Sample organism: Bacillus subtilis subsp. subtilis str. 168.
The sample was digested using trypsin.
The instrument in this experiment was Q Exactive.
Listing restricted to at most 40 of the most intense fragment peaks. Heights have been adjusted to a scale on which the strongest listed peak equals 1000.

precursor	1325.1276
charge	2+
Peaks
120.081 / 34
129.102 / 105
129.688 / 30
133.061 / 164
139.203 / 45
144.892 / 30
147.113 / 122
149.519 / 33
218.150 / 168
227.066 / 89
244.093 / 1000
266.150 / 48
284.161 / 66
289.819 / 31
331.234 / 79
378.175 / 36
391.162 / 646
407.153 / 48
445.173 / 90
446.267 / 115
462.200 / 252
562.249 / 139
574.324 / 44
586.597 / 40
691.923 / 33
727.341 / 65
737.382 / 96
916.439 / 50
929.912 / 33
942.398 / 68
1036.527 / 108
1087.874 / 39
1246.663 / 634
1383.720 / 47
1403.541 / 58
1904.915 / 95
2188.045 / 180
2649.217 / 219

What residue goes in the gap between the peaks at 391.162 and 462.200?
The interval measures 71.038 and matches alanine (A), residue mass 71.037.

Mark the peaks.
m/z 147.113: y1 +K
m/z 218.150: y2 +A
m/z 331.234: y3 +I
m/z 446.267: y4 +D
m/z 574.324: y5 +Q
m/z 737.382: y6 +Y
m/z 1036.527: y9 +GEI
m/z 1246.663: y11 +PI
m/z 1383.720: y12 +H
m/z 1904.915: y16
m/z 2188.045: y19 +PSV
m/z 244.093: b2 +DQ
m/z 391.162: b3 +F
m/z 462.200: b4 +A
m/z 129.102: y1-18
m/z 227.066: b2-17
m/z 445.173: b4-17
m/z 727.341: b7-18
m/z 266.150: internal PSV-18
m/z 284.161: internal PSV
m/z 562.249: internal PSVYD
m/z 120.081: imm. F

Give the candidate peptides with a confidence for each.
DQFAPSVYDENHPIGEIYQDIAK (high, 99%)